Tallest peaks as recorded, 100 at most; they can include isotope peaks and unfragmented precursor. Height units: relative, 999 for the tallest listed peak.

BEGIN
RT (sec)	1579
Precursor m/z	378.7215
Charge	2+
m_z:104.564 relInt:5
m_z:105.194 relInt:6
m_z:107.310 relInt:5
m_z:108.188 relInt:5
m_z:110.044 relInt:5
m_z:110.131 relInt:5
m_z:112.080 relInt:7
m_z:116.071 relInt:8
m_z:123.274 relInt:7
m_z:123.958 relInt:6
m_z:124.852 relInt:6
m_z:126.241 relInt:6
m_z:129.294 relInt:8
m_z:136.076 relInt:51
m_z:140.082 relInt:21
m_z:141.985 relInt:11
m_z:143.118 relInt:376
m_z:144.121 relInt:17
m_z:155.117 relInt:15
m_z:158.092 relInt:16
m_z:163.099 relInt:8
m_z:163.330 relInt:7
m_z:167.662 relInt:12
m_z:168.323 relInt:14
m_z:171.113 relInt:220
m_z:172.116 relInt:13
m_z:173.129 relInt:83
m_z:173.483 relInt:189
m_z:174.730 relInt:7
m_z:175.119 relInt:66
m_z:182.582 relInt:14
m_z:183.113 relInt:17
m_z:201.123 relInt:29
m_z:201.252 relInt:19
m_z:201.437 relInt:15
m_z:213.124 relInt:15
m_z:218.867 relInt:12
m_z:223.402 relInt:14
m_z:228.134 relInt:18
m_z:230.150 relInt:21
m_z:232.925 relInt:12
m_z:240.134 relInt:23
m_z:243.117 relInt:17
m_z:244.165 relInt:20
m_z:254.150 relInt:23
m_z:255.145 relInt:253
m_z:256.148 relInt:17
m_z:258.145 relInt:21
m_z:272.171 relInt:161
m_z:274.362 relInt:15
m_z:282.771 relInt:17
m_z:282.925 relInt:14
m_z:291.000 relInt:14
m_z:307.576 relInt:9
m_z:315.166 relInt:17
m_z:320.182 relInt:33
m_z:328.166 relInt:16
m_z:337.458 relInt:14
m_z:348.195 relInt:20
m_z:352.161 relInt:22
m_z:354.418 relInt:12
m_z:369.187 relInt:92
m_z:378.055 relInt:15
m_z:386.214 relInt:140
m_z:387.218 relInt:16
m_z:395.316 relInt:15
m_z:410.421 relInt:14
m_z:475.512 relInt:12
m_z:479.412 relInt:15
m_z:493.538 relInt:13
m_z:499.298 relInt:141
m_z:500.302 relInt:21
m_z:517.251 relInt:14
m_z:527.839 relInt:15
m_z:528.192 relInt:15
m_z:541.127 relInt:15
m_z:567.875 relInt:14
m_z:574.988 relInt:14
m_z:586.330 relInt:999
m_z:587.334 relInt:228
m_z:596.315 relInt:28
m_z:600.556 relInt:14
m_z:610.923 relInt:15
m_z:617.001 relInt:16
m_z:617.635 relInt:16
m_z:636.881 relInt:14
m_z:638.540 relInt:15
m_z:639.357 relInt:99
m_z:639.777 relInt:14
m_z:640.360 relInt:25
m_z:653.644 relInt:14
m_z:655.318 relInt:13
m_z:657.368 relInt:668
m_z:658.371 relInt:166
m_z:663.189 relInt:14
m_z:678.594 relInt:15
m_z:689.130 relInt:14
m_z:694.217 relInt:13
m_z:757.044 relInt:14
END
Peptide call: VASLNPR
Confidence: 0.99
Could also be: -
Molecular formula: C32H57N11O10
Calculated mass: 755.4290 Da
Precursor mass error: -0.7 ppm
Backbone bonds with an ion: 6 of 6
Observed mass: 755.428 Da
Peak assignments:
143.118	a2
144.121	a2 isotope
158.092	y1-NH3
171.113	b2
172.116	b2 isotope
173.129	SL-CO internal
175.119	y1
183.113	SL-H2O internal
201.123	SL internal
228.134	LN internal
230.150	a3
240.134	b3-H2O
255.145	y2-NH3
256.148	y2-NH3 isotope
258.145	b3
272.171	y2
315.166	SLN internal
320.182	y6-H2O++
369.187	y3-NH3
386.214	y3
387.218	y3 isotope
499.298	y4
500.302	y4 isotope
586.330	y5
587.334	y5 isotope
639.357	y6-H2O
640.360	y6-H2O isotope
657.368	y6
658.371	y6 isotope

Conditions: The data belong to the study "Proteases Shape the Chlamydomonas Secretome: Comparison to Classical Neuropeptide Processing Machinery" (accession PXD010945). The sample was taken from Chlamydomonas reinhardtii. Experimental condition: material: soluble secretome of mating gametes; extract: SDS-PAGE gel slice, tryptic digest. Proteins were digested with trypsin. Spectra were recorded on Orbitrap Fusion using HCD fragmentation.